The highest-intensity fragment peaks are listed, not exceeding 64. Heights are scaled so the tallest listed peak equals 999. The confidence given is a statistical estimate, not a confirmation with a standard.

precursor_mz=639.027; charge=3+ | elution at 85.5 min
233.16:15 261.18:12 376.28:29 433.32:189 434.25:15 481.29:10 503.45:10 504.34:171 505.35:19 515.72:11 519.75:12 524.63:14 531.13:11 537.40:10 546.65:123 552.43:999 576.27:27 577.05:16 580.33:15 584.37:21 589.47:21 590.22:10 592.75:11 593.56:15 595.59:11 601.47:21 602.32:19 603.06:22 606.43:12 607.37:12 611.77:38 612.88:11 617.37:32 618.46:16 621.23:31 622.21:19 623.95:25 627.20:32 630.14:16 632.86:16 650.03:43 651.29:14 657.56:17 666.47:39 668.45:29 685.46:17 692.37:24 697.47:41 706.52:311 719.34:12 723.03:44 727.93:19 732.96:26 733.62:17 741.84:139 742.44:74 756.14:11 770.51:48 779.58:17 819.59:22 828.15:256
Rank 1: LFPLIQTM(ox)HSNLAGK(tmt)
Match confidence: 99%
Molecular formula: C84[13C]4H144N21[15N]O23S
Intensity explained: 43%
Backbone bonds with an ion: 7 of 14
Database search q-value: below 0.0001
Peak labels: 376.28: y1, 433.32: y2, 434.25: y2 isotope, 504.34: y3, 505.35: y3 isotope, 546.65: y13-18^3 or y13-17^3, 584.37: b5, 617.37: y4, 618.46: y4 isotope, 650.03: b11^2, 666.47: y10^2, 706.52: b12^2, 723.03: y11^2, 741.84: b13^2, 828.15: y13^2

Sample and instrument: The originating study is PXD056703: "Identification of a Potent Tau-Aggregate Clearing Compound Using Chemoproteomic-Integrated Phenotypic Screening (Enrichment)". Species: Homo sapiens. Chemoproteomic target identification for a tau-aggregate clearing compound: SH-SY5Y cells were treated with photoaffinity/alkyne probe compounds with or without excess competitor compound, and probe-labelled proteins were enriched and quantified by TMT multiplexing. The study aims to find the protein targets (e.g. ER thioredoxin-domain proteins) that mediate tau aggregate clearance. Experimental condition: strain: SH-SY5Y; material: cell lysate; extract: streptavidin enrichment of probe-labelled proteins. The proteins were cleaved with trypsin. Run on Orbitrap Fusion Lumos, fragmented with CID. Fragment masses are of low resolution, good to about 0.5 m/z.